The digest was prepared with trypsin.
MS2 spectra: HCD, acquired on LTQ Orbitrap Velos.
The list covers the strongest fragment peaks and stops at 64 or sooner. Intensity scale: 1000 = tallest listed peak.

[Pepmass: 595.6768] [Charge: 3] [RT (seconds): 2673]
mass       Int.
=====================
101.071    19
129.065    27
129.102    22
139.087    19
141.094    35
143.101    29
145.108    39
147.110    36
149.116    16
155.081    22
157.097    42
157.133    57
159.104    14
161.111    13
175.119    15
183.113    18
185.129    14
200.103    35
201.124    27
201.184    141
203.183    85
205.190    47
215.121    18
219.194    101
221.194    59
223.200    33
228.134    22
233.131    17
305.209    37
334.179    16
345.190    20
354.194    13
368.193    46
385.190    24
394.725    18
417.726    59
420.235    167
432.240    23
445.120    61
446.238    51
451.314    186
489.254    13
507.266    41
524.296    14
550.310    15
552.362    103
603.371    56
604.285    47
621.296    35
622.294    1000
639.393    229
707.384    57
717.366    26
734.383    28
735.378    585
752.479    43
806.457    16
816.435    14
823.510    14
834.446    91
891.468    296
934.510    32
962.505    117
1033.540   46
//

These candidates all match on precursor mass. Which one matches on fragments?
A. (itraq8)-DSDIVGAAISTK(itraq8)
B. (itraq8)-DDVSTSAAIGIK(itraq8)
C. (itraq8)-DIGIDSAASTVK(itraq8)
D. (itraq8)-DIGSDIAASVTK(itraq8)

A
How many b and y ions match? 13 for A, 2 for B, 2 for C and 3 for D.

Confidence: almost certain, 99%
Fragment ions:
101.071: internal GA-CO
129.065: internal GA
129.102: internal VG-CO
157.097: internal VG
157.133: internal AI-CO
183.113: internal IS-H2O
185.129: internal AI
200.103: internal GAA
201.124: internal IS
228.134: internal VGA
305.209: tag ion
420.235: b1
451.314: y1
489.254: b2-H2O
507.266: b2
552.362: y2
604.285: b3-H2O
622.294: b3
639.393: y3
707.384: a4
717.366: b4-H2O
735.378: b4
752.479: y4
806.457: a5
816.435: b5-H2O
823.510: y5
834.446: b5
891.468: b6
934.510: a7
962.505: b7
1033.540: b8